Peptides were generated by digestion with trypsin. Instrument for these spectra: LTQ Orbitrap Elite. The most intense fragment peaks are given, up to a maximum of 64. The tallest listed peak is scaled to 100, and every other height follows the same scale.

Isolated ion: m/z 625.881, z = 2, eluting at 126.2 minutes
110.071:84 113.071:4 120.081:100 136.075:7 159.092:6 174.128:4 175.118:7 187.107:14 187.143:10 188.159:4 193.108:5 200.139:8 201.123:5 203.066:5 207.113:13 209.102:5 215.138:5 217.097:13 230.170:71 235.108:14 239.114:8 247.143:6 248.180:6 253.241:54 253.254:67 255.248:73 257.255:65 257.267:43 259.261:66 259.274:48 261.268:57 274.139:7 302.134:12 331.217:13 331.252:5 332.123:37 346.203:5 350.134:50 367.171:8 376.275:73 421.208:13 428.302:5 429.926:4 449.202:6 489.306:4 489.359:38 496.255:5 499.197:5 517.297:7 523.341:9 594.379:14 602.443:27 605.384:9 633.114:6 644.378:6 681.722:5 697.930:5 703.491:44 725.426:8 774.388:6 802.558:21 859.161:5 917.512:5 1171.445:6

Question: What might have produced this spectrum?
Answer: FSDVVTLIK(+229.16) 99%

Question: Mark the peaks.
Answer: 376.275 y1, 489.359 y2, 602.443 y3, 703.491 y4, 802.558 y5, 235.108 b2, 350.134 b3, 449.202 b4, 217.097 b2-H2O, 332.123 b3-H2O, 207.113 a2, 421.208 a4, 302.134 int. SDV, 120.081 imm. F, 230.170 intact tag

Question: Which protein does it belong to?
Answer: type I protein arginine methyltransferase (MGAL_10B094014, A0A8B6E7Z6), residues 118 to 126.

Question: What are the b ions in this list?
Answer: b2, b3 and b4.

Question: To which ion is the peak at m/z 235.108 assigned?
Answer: m/z: 235.108 | Ion: b2 | Description: the first 2 residues (FS), charge 1+

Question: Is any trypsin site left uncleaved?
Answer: Zero.